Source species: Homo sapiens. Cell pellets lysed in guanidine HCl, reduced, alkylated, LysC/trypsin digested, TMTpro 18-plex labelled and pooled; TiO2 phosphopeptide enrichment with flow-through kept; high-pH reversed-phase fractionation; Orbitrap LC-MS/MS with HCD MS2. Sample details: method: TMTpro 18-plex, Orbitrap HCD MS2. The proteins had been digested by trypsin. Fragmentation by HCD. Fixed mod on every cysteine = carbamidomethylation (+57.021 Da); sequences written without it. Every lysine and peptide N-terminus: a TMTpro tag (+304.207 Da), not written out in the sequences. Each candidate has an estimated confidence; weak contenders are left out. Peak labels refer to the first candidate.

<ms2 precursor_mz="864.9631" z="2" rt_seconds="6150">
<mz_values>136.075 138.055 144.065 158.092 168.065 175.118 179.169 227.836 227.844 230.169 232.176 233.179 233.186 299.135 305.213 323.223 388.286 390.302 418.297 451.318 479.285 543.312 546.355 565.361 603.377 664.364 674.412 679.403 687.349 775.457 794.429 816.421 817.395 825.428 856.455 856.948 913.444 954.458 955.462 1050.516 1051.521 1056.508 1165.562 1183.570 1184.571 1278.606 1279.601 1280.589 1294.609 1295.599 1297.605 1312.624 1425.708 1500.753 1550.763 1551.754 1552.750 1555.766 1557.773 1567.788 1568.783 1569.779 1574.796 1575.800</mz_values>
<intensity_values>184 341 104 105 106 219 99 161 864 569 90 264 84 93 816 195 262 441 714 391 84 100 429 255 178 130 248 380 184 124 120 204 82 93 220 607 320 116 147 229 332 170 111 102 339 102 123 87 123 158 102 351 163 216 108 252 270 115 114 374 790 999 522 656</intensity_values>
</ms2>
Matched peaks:
- y1 +K, 451.318
- y2 +N, 565.361
- y3 +N, 679.403
- y4 +N(+0.98), 794.429
- y5 +C, 954.458
- y8 +GAT, 1183.570
- b1 +L, 418.297
- b2 +Q, 546.355
- b3 +G, 603.377
- b4 +A, 674.412
- b5 +T, 775.457
- b7 +CN(+0.98), 1050.516
- b9 +NN, 1278.606
- y8-H2O, 1165.562
- a1, 390.302
- whole tag, 305.213
- b9 13C, 1279.601
Proposed peptides: {"LQGATCN(+0.98)NNK": 0.99}
Modifications: deamidation on N7
Formula: C59[13C]14H123N17[15N]4O24S
Cleavages seen: 9 of 9
Source protein: Cytoplasmic dynein 1 heavy chain 1 (DYNC1H1, Q14204)
Residues: 4565-4574
Residues whose order the peaks leave open: none